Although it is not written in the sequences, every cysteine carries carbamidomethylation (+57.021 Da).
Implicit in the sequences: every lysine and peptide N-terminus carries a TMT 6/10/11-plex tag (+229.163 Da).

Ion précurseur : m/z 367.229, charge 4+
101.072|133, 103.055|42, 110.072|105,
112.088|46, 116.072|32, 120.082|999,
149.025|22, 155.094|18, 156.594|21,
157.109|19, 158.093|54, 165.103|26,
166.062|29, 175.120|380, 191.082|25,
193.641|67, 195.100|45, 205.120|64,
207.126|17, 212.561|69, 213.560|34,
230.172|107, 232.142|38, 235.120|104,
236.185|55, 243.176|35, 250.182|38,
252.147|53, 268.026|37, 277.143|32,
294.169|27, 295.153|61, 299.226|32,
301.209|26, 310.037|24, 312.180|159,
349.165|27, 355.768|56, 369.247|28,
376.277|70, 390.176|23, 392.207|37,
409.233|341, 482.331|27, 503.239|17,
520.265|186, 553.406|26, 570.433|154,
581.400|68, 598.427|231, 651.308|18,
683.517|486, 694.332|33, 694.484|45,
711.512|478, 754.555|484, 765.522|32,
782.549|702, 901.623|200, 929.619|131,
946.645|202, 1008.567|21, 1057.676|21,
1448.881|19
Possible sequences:
- RLVLAFQPHR (confidence 0.99)
PTMs: only the fixed ones | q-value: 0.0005 | From protein: UDP-N-acetylmuramate--L-alanine ligase (murC, Q0K6M5) | Location: 361-370 | Organism: Cupriavidus necator | Neutral mass: 1464.887 Da | Stretches of unproven order: none
What each peak is:
immonium Q	101.072
immonium H	110.072
immonium R-NH3	112.088
immonium F	120.082
y2(2+)	156.594
y1-H2O	157.109
y1-NH3	158.093
y1	175.120
b1(2+)	193.641
y3(2+)	205.120
internal PH-CO	207.126
tag ion	230.172
internal PH	235.120
b2(2+)	250.182
y2-H2O	294.169
y2-NH3	295.153
y2	312.180
y3-NH3	392.207
y3	409.233
b2-NH3	482.331
y4-NH3	520.265
a3	570.433
b3-NH3	581.400
b3	598.427
a4	683.517
b4-NH3	694.484
b4	711.512
a5	754.555
b5-NH3	765.522
b5	782.549
a6	901.623
b6	929.619
b7	1057.676

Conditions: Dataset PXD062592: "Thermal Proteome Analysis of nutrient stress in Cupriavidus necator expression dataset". The specimen is from Cupriavidus necator H16. Sample conditions: strain: H16; material: cells. Protein cleavage by trypsin. Spectra from Q Exactive. Charge deconvolution was applied to those fragments whose charge was readable.